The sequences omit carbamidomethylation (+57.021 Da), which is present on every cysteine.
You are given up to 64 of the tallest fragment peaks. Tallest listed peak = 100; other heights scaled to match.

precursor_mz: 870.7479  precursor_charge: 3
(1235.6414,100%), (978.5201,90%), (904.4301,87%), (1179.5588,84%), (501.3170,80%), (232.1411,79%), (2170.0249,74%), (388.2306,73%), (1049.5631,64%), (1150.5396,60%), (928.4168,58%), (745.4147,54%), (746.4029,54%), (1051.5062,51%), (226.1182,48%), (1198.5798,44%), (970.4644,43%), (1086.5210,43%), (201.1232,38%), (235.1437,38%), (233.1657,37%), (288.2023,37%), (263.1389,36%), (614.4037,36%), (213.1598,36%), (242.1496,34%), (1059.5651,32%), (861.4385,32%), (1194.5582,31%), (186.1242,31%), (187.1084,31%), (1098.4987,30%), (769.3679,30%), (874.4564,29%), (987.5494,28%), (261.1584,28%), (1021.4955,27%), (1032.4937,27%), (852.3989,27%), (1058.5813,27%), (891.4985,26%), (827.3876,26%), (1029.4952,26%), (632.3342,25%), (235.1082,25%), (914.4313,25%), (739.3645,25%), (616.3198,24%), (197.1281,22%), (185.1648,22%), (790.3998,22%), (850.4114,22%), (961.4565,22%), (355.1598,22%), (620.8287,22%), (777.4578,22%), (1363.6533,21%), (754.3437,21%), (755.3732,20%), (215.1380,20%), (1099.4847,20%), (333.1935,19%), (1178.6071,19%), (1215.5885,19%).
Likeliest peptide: VYAQYEQFSMQGEASNYILGVGR (almost certain)
Modified residues: none; Formula: C116H172N30O37S; Share of listed intensity explained: 31%; Bond coverage: 12 of 22; From protein: Fibrinogen beta chain (fgb, Q6NYE1); Position in protein: 346-368; Measured neutral mass: 2609.222 Da; Order not shown by the fragments: V1-Y2, A3-E6, Q7-Q11, G20-V21, G22-R23
Annotation:
* 232.1411 = y(2)
* 388.2306 = y(4)
* 501.3170 = y(5)
* 614.4037 = y(6)
* 777.4578 = y(7)
* 891.4985 = y(8)
* 978.5201 = y(9)
* 1049.5631 = y(10)
* 1178.6071 = y(11)
* 1235.6414 = y(12)
* 263.1389 = b(2)
* 754.3437 = b(6)
* 739.3645 = y(14)-NH3++
* 1098.4987 = b(9)-H2O
* 1099.4847 = b(9)-NH3
* 235.1437 = a(2)

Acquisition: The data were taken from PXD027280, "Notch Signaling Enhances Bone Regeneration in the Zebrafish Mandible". Sample species: Danio rerio. The study asks how Notch signaling affects bone regeneration after mandibular injury in zebrafish, using pharmacological Notch inhibition and conditional transgenic Notch stimulation. Proteomics of the regenerating mandible tissue was used to examine how Notch shapes the metabolic landscape of the callus. Sample details: material: regenerating mandible tissue. Proteins were proteolysed with trypsin. Spectra were acquired on Q Exactive HF. Fragment peaks have been charge-reduced to 1+ wherever their charge could be determined.